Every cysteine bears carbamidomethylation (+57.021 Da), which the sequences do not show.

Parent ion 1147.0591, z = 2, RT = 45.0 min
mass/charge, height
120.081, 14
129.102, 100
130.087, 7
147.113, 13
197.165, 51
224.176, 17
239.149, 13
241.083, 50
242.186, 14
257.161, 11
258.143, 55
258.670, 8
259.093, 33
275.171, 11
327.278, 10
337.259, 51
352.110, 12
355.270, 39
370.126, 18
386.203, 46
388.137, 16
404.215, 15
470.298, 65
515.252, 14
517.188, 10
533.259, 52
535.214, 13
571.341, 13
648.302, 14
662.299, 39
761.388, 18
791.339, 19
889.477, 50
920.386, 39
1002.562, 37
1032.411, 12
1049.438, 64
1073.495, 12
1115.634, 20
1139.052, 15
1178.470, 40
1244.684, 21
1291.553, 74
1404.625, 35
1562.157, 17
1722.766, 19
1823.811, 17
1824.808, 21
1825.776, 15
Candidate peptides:
1. KIIDTGGGFILEEEEEEEQK (99%)
Modified residues: none; Calculated monoisotopic mass: 2292.1009 Da; Explained intensity: 86%; Protein's organism: Homo sapiens
Explained peaks: 120.081: Imm-F; 129.102: y1-H2O; 130.087: y1-NH3; 147.113: y1; 224.176: b2-H2O; 241.083: EE-H2O internal; 242.186: b2; 257.161: y2-H2O; 258.143: y2-NH3; 259.093: EE internal; 275.171: y2; 327.278: a3; 337.259: b3-H2O; 355.270: b3; 370.126: EEE-H2O internal; 386.203: y3-H2O; 388.137: EEE internal; 404.215: y3; 470.298: b4; 515.252: y4-H2O; 533.259: y4; 571.341: b5; 662.299: y5; 791.339: y6; 889.477: b9; 920.386: y7; 1002.562: b10; 1032.411: y8-NH3; 1049.438: y8; 1115.634: b11; 1178.470: y9; 1244.684: b12; 1291.553: y10; 1404.625: y11; 1722.766: y15; 1823.811: y16; 1824.808: y16 isotope

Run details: organism=Homo sapiens. Peptides were fragmented with HCD.